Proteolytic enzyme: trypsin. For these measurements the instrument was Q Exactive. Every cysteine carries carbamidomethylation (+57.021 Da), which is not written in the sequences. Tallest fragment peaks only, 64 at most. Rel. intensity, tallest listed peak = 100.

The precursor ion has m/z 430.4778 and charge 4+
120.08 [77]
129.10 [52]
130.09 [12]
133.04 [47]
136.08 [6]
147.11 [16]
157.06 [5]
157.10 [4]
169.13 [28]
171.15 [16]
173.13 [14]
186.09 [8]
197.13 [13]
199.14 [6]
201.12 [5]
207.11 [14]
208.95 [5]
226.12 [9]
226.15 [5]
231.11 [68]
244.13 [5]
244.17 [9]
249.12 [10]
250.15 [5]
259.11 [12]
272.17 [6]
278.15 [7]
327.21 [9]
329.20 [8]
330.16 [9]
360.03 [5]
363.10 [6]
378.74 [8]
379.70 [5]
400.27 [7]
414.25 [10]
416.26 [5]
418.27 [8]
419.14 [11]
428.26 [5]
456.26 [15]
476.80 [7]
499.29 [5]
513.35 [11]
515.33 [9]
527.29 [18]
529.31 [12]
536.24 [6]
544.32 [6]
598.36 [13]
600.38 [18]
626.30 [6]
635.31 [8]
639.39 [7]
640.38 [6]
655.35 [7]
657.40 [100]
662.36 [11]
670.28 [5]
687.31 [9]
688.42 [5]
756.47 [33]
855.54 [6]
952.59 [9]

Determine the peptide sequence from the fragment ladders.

From precursor m/z 430.4778 and charge 4+, the neutral mass comes to 1717.882 Da.

y series, read from the C-terminus, beginning at water plus a proton (19.018):
y1 147.11: +128.09 = K
y2 244.17: +97.06 = P
y3 400.27: +156.10 = R
y4 513.35: +113.08 = L/I
y5 600.38: +87.03 = S
y6 657.40: +57.02 = G
y7 756.47: +99.07 = V
y8 855.54: +99.07 = V
y9 952.59: +97.05 = P
Intact peptide (MH+) less the final y ion: 766.30 = a stretch that the mass alone does not identify

Reading, N- to C-terminus: <gap 766.30>PVVGSLRPK (unresolved stretches are given as masses). Each L may be isoleucine.

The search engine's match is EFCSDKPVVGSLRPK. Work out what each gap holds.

Gap 766.30 -> EFC[Carbamidomethyl]SDK (766.296)
Total: 1717.882 Da calculated, 1717.882 Da from the precursor.

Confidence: confident
Annotation: 657.40 y6; 120.08 Imm-F; 129.10 y1-H2O; 133.04 Imm-C(cam); 756.47 y7; 169.13 internal PV-CO; 600.38 y5; 147.11 y1; 171.15 internal VV-CO; 173.13 internal SL-CO; 197.13 internal PV; 598.36 y11++; 259.11 b2-H2O; 130.09 y1-NH3; 419.14 b3-H2O; 513.35 y4; 249.12 a2; 414.25 internal GSLR; 244.17 y2; 952.59 y9; 378.74 y7++; 329.20 y6++; 476.80 y9++; 639.39 y6-H2O; 400.27 y3; 363.10 internal CSD; 199.14 internal VV; 855.54 y8; 640.38 y6-NH3; 244.13 internal DK; 201.12 internal SL; 226.15 y2-H2O; 157.10 internal VG